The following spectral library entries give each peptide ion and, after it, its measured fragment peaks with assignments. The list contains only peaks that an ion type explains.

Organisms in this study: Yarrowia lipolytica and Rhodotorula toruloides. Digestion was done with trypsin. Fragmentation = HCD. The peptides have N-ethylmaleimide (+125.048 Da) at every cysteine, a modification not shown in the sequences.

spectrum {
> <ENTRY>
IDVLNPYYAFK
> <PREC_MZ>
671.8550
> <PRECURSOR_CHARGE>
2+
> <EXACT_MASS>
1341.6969
                MZ relative abundance                Ion
           136.075                533              imm Y
           147.112                546                 y1
           185.164                748     VL-CO internal
           201.123                955                 a2
           213.159                657        VL internal
           228.134                421        LN internal
           229.117               3508                 b2
           294.179                478                 y2
           327.202                556       VLN internal
           328.186               5098                 b3
           365.218               1097                 y3
           424.184                431       PYY internal
           441.270                558                 b4
           442.228                615      DVLN internal
           495.223                710      PYYA internal
           528.278                639                 y4
           555.312                541                 b5
           642.290                372     PYYAF internal
           691.343                614                 y5
           788.396              10000                 y6
           902.438               8574                 y7
          1015.522               6123                 y8
          1114.591               2986                 y9
          1229.610               2610                y10
}
Match confidence: high

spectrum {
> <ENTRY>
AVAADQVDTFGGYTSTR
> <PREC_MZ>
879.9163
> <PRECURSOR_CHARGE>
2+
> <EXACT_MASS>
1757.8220
                MZ relative abundance                Ion
           143.080                328        AA internal
           143.117               1472                 a2
           171.111               1951                 b2
           175.117                533                 y1
           242.149               2515                 b3
           244.091                831        DQ internal
           258.107               1051       AAD internal
           285.191                366                 a4
           313.186                731                 b4
           315.128                782       ADQ internal
           363.197                927                 y3
           386.164                825      AADQ internal
           414.196                490      ADQV internal
           428.212                724                 b5
           464.245                928                 y4
           538.260                404             b6-H2O
           556.270                882                 b6
           655.341                787                 b7
           684.329               1135                 y6
           741.350               4453                 y7
           888.417               2693                 y8
           989.464               3430                 y9
          1086.474                408            y10-H2O
          1104.491              10000                y10
          1203.560               5205                y11
          1314.588                734            y12-NH3
          1331.617               2045                y12
          1446.642               3210                y13
          1517.679               1163                y14
          1588.719               1050                y15
}
Match confidence: high

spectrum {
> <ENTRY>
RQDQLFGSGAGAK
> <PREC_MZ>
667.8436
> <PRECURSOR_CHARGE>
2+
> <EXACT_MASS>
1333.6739
                MZ relative abundance                Ion
           120.080                997              imm F
           129.102               3781             y1-H2O
           130.086               2533             y1-NH3
           147.112               5141                 y1
           218.150               2474                 y2
           275.171               4687                 y3
           346.210               1241                 y4
           400.194               6177                 b3
           403.230               1790                 y5
           486.238               2107           b9-H2O++
           490.263               1066                 y6
           495.244               1042               b9++
           528.253               1437                 b4
           530.762               1320              b10++
           547.283               3402                 y7
           559.273               1426              b11++
           613.344               1079                 a5
           641.336               3474                 b5
           658.839               5054    precursor-H2O++
           659.332              10000    precursor-NH3++
           694.351               2306                 y8
           760.408               1017                 a6
           788.406               4672                 b6
           807.434                904                 y9
           845.424               2027                 b7
           918.468               1227            y10-NH3
           932.457               2101                 b8
           935.492               3594                y10
           989.479               3567                 b9
          1032.519               3269            y11-H2O
          1060.515               4476                b10
          1089.543                759                a11
          1117.536               6177                b11
          1160.578               4678            y12-H2O
          1178.576               1002                y12
          1188.573               8001                b12
}
Match confidence: high